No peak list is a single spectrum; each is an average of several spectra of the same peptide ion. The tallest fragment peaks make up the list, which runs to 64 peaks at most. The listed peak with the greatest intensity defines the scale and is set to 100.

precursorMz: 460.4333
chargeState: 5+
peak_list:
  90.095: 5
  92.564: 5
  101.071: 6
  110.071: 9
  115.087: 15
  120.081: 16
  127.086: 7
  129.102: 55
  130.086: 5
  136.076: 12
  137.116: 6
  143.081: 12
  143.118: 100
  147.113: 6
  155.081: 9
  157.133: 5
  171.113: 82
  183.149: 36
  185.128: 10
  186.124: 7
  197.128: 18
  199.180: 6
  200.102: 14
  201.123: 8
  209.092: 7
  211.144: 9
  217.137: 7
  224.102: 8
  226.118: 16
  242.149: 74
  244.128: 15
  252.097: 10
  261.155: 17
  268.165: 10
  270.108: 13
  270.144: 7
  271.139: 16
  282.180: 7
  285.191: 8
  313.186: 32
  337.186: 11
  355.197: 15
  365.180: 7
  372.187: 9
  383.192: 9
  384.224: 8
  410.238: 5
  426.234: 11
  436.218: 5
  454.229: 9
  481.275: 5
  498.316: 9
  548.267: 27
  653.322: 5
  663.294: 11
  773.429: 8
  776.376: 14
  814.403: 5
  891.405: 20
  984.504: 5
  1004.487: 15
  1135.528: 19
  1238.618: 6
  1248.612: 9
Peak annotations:
147.113,y1 +K
261.155,y2 +N
548.267,y5 +GTE
663.294,y6 +D
776.376,y7 +L
891.405,y8 +D
1004.487,y9 +I
1135.528,y10 +M
1248.612,y11 +I
129.102,y1-H2O
130.086,y1-NH3
244.128,y2-NH3
372.187,y3-H2O
101.071,immonium Q
Best candidate: DAK[Label:13C(6)15N(2)]DQAGIDKIMIDLDGTENK (confidence 90%)
Elemental formula: C89[13C]6H160N24[15N]2O37S
Calculated mass: 2297.1300 Da
Explained intensity: 24%
Bonds covered: 9 of 20
Protein match: Enolase (eno, P0A6P9)
Protein's organism: Escherichia coli
Stretches of unproven order: D1-K10, G17-E19

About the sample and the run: Species of origin: Escherichia coli. Fragment ions were generated by HCD.